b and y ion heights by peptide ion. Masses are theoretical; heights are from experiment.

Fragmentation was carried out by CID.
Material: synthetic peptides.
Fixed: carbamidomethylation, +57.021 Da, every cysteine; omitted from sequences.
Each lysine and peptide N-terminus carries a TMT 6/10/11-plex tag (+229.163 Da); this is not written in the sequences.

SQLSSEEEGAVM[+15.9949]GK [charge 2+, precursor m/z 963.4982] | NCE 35
pic 317.202 / 11 b1
pic 376.276 / 12 y1
pic 433.297 / 46 y2
pic 445.261 / 42 b2
pic 558.345 / 51 b3
pic 580.333 / 32 y3
pic 645.377 / 43 b4
pic 679.401 / 21 y4
pic 732.409 / 21 b5
pic 750.438 / 10 y5
pic 807.460 / 69 y6
pic 861.452 / 76 b6
pic 936.502 / 36 y7
pic 990.494 / 65 b7
pic 1065.545 / 35 y8
pic 1119.537 / 100 b8
pic 1176.558 / 23 b9
pic 1194.587 / 14 y9
pic 1247.595 / 70 b10
pic 1281.619 / 30 y10
pic 1346.664 / 87 b11
pic 1368.651 / 46 y11
pic 1481.735 / 17 y12
pic 1493.699 / 21 b12
pic 1550.721 / 10 b13
pic 1609.794 / 8 y13

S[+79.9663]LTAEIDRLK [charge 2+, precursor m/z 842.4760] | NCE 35
pic 376.276 / 20 y1
pic 397.169 / 7 b1
pic 489.360 / 8 y2
pic 501.811 / 16 y6^2+
pic 510.253 / 1 b2
pic 537.329 / 1 y7^2+
pic 587.853 / 2 y8^2+
pic 598.300 / 2 b8^2+
pic 611.300 / 3 b3
pic 644.395 / 8 y9^2+
pic 645.461 / 100 y3
pic 654.842 / 6 b9^2+
pic 682.337 / 2 b4
pic 760.488 / 7 y4
pic 811.380 / 27 b5
pic 873.572 / 15 y5
pic 924.464 / 3 b6
pic 1002.615 / 8 y6
pic 1039.491 / 41 b7
pic 1073.652 / 16 y7
pic 1174.699 / 7 y8
pic 1195.592 / 2 b8
pic 1287.783 / 12 y9
pic 1308.676 / 9 b9

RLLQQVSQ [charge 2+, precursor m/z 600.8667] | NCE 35
pic 234.108 / 18 y2
pic 333.177 / 2 y3
pic 370.753 / 6 b4^2+
pic 386.271 / 12 b1
pic 434.782 / 67 b5^2+
pic 461.235 / 6 y4
pic 484.316 / 78 b6^2+
pic 499.355 / 7 b2
pic 527.832 / 100 b7^2+
pic 589.294 / 4 y5
pic 612.439 / 11 b3
pic 702.378 / 2 y6
pic 740.498 / 19 b4
pic 815.462 / 3 y7
pic 868.557 / 16 b5
pic 967.625 / 30 b6
pic 1054.657 / 14 b7

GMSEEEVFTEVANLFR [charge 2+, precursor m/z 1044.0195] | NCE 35
pic 322.187 / 1 y2
pic 418.232 / 16 b2
pic 435.271 / 4 y3
pic 475.259 / 2 y8^2+
pic 505.264 / 13 b3
pic 549.314 / 8 y4
pic 620.352 / 20 y5
pic 634.307 / 32 b4
pic 719.420 / 51 y6
pic 763.349 / 43 b5
pic 848.462 / 17 y7
pic 892.392 / 100 b6
pic 949.510 / 33 y8
pic 991.460 / 75 b7
pic 1096.579 / 68 y9
pic 1138.529 / 45 b8
pic 1195.647 / 66 y10
pic 1239.576 / 15 b9
pic 1324.690 / 47 y11
pic 1368.619 / 46 b10
pic 1453.732 / 41 y12
pic 1467.688 / 26 b11
pic 1538.725 / 17 b12
pic 1582.775 / 14 y13
pic 1652.768 / 13 b13
pic 1669.807 / 28 y14
pic 1765.852 / 9 b14
pic 1800.847 / 11 y15
pic 1912.920 / 14 b15